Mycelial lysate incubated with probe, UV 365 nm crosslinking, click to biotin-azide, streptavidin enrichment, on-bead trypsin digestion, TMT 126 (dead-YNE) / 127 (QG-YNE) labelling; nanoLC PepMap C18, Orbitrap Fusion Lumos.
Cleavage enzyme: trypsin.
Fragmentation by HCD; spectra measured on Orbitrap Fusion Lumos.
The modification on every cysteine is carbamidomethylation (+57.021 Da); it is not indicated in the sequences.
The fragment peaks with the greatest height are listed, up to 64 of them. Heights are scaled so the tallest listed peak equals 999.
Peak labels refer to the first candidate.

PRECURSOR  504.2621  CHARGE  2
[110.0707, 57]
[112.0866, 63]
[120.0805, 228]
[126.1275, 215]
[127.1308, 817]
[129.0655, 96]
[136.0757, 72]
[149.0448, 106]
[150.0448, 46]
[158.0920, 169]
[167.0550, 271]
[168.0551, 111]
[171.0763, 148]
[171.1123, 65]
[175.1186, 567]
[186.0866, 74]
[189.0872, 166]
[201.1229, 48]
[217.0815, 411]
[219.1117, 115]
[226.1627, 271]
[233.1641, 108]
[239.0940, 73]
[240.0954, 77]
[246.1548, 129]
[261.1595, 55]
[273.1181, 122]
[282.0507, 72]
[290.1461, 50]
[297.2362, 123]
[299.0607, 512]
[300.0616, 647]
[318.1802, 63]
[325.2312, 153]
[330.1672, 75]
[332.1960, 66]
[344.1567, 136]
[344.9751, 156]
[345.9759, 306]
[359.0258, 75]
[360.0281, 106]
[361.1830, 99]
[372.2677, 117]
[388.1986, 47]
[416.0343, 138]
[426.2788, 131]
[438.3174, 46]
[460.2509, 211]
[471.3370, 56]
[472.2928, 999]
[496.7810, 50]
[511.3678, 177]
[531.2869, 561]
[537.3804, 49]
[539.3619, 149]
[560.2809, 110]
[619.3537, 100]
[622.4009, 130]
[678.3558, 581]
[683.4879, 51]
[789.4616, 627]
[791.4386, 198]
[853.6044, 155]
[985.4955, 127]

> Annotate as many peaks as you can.
175.1186 is y1 | 290.1461 is y2 | 361.1830 is y3 | 460.2509 is y4 | 531.2869 is y5 | 678.3558 is y6 | 791.4386 is y7 | 217.0815 is b2 | 330.1672 is b3 | 158.0920 is y1-NH3 | 273.1181 is y2-NH3 | 344.1567 is y3-NH3 | 189.0872 is a2 | 318.1802 is FAV internal | 332.1960 is LFA internal | 112.0866 is imm(R-NH3) | 120.0805 is imm(F)

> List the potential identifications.
TDLFAVADR (confident, 99%)

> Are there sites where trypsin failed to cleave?
No.

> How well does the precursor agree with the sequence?
Computed m/z 504.2615, giving +1.3 ppm error.

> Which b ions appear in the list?
b2 and b3.